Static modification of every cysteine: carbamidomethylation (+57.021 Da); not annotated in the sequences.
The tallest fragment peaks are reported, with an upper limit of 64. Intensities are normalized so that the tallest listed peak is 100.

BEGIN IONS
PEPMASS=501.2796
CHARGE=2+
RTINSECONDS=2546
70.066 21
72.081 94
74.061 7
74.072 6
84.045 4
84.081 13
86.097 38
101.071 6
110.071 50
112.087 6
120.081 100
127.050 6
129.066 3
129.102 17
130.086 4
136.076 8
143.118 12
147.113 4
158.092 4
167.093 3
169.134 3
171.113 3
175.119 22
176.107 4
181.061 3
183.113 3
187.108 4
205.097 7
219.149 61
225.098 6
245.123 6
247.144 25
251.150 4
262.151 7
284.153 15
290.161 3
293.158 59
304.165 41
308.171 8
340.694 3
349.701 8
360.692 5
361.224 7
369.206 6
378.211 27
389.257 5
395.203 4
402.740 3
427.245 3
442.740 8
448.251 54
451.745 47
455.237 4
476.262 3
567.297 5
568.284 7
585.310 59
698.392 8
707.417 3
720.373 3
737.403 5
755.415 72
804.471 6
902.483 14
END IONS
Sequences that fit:
1. VFGLHSVSR, probability 99%
Mods: none
Mass error: -0.8 ppm
Backbone bonds with an ion: 7 of 8
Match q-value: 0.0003
Protein match: Dihydropyrimidinase-related protein 1 (Crmp1, P97427)
Species: Mus musculus
Precursor neutral mass: 1000.545 Da
Fragment assignments: 175.119 = y1 | 262.151 = y2 | 448.251 = y4 | 585.310 = y5 | 293.158 = y5^2 | 698.392 = y6 | 349.701 = y6^2 | 755.415 = y7 | 378.211 = y7^2 | 902.483 = y8 | 451.745 = y8^2 | 247.144 = b2 | 304.165 = b3 | 158.092 = y1-NH3 | 245.123 = y2-NH3 | 567.297 = y5-H2O | 568.284 = y5-NH3 | 284.153 = y5-H2O^2 | 340.694 = y6-H2O^2 | 737.403 = y7-H2O | 369.206 = y7-H2O^2 | 442.740 = y8-H2O^2 | 219.149 = a2 | 143.118 = internal GL-CO | 171.113 = internal GL | 187.108 = internal SV | 205.097 = internal FG | 225.098 = internal HS | 251.150 = internal LH | 308.171 = internal GLH | 395.203 = internal GLHS | 455.237 = internal FGLH | 72.081 = imm V | 86.097 = imm L/I | 110.071 = imm H | 112.087 = imm R-NH3 | 120.081 = imm F

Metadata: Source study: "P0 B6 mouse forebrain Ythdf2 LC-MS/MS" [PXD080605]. The origin of the sample is Mus musculus. Conditions of this sample: strain: C57BL/6; material: forebrain; time: postnatal day 0; genotype: wild type; treatment: Ythdf2 antibody pull-down; extract: co-immunoprecipitation, in-gel digest. Protein digestion was performed with trypsin. Which instrument and fragmentation? Q Exactive Plus and HCD.